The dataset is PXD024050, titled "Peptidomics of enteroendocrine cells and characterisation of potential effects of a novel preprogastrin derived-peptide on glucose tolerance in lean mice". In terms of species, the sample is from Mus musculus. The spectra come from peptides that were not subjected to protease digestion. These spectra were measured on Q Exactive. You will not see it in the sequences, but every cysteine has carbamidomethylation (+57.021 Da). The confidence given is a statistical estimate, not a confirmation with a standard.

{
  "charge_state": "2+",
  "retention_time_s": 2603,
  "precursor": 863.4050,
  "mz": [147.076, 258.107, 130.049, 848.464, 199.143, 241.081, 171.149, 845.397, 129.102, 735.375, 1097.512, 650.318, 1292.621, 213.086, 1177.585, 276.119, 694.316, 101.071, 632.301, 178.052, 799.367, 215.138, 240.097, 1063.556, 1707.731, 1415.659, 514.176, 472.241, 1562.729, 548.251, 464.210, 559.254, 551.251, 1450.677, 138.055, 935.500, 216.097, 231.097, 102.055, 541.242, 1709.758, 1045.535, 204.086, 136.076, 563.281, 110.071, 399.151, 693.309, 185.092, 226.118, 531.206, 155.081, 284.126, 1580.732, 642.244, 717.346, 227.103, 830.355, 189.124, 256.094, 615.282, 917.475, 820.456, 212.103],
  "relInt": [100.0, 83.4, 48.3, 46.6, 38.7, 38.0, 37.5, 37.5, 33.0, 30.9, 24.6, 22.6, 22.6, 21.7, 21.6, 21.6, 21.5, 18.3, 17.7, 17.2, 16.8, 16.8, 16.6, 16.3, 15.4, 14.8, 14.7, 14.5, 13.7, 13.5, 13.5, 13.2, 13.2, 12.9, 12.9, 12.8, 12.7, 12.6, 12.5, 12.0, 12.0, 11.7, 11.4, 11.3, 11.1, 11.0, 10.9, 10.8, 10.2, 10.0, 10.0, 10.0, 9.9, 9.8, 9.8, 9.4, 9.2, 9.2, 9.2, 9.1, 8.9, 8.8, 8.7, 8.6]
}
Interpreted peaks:
147.076,y1
276.119,y2
199.143,b2
735.375,b7
848.464,b8
935.500,b9
1063.556,b10
1177.585,b11
1292.621,b12
1450.677,b14
130.049,y1-NH3
258.107,y2-H2O
531.206,y5-H2O
917.475,b9-H2O
1045.535,b10-H2O
717.346,b14-NH3(2+)
1562.729,b15-NH3
171.149,a2
213.086,internal-TE-H2O
216.097,internal-SQ
231.097,internal-TE
101.071,imm(Q)
102.055,imm(E)
110.071,imm(H)
Peptide candidates:
1. VVVGEHNLSQNDGTEQ	near certain
Modifications: none
Theoretical neutral mass: 1724.7966 Da
Precursor error: -0.6 ppm
Intensity explained: 52%
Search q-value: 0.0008
Species: Mus musculus